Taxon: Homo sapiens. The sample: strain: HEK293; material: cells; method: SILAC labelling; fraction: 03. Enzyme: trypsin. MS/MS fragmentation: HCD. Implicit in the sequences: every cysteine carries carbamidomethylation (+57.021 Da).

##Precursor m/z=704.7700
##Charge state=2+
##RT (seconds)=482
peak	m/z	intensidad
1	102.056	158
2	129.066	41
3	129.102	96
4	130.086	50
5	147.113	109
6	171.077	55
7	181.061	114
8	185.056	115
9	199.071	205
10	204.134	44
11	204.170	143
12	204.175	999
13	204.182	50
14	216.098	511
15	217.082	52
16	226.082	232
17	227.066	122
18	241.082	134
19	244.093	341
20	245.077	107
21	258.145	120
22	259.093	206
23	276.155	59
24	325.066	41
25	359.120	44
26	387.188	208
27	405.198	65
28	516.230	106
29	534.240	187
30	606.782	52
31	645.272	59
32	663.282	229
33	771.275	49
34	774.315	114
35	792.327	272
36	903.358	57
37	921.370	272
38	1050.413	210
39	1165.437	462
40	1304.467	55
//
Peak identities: 102.056 imm E | 129.102 y1-H2O | 130.086 y1-NH3 | 147.113 y1 | 216.098 a2 | 217.082 int(ED-CO) | 226.082 b2-H2O | 227.066 b2-NH3 | 241.082 int(EE-H2O) | 244.093 b2 | 245.077 int(ED) | 258.145 y2-H2O | 259.093 int(EE) | 276.155 y2 | 359.120 b3 | 387.188 y3-H2O | 405.198 y3 | 516.230 y4-H2O | 534.240 y4 | 645.272 y5-H2O | 663.282 y5 | 774.315 y6-H2O | 792.327 y6 | 903.358 y7-H2O | 921.370 y7 | 1050.413 y8 | 1165.437 y9
Plausible peptides: {"NEDEEEEEEEK": "99%"}
Mods: none; Elemental formula: C54H81N13O31; Monoisotopic mass: 1407.5161 Da; Mass error: +6.6 ppm; Source protein: FACT complex subunit SPT16 (SUPT16H, Q9Y5B9); Position in protein: 434-444; Protein's organism: Homo sapiens; Measured neutral mass: 1407.525 Da; Residues whose order the peaks leave open: N1-E2